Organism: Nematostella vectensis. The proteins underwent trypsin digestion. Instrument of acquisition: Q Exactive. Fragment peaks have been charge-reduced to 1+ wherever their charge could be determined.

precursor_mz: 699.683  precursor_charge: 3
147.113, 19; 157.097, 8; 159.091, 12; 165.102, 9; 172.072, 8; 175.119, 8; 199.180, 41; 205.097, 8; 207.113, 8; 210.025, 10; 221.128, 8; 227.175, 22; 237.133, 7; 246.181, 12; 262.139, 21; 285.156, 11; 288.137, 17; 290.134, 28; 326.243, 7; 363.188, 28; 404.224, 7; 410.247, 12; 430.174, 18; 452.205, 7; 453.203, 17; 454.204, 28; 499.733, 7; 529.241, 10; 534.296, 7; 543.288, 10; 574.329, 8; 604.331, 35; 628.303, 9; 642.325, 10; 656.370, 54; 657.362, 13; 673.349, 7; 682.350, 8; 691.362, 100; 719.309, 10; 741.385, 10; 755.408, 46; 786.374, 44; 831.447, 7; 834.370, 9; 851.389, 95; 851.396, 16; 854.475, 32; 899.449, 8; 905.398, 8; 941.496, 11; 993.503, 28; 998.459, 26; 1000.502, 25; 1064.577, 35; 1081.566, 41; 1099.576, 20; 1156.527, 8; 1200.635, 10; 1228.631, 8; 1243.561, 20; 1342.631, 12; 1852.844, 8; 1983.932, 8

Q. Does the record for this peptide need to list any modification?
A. Yes, specifically carbamidomethylation on C12.

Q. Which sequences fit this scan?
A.
#1 ILEYHVVSGTFC[+57.0215]SAGLTDK (99%)

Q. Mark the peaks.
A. y1 (147.113) | a2 (199.180) | b2 (227.175) | internal HV (237.133) | y2 (262.139) | y3 (363.188) | internal EYH (430.174) | y9^2 (499.733) | internal EYHV (529.241) | y6 (604.331) | y7-H2O (673.349) | y7 (691.362) | b6 (755.408) | y8-NH3 (834.370) | y8 (851.396) | b7 (854.475) | y9 (998.459) | b10-H2O (1081.566) | b10 (1099.576) | y11 (1156.527) | b11-H2O (1228.631) | y12 (1243.561) | y13 (1342.631) | y17-H2O (1852.844) | y18 (1983.932)

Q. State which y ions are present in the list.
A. y1, y2, y3, y6, y7, y8, y9, y11, y12, y13 and y18.

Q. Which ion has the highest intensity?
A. m/z 691.362 = y7; the last 7 residues (SAGLTDK), charge 1+.

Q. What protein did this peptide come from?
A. FAS1 domain-containing protein (NEMVEDRAFT_v1g957, A7SGF8), residues 216 to 234.